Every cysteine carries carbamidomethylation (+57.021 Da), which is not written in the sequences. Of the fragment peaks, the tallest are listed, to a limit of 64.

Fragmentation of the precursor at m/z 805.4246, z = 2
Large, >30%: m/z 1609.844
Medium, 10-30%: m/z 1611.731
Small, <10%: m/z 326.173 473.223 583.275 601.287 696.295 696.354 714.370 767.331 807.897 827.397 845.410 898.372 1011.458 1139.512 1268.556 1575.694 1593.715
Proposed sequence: HAFNLK(+86.04)QLDNPAR
ID confidence: 25%
Observed mass: 1608.835 Da
Fragment assignments:
1609.844	parent

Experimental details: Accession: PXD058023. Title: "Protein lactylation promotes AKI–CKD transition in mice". Source organism: Mus musculus. Experimental condition: material: kidney. Proteins were cut into peptides with trypsin. The instrument used was timsTOF Pro. Fragment peaks have been charge-reduced to 1+ wherever their charge could be determined.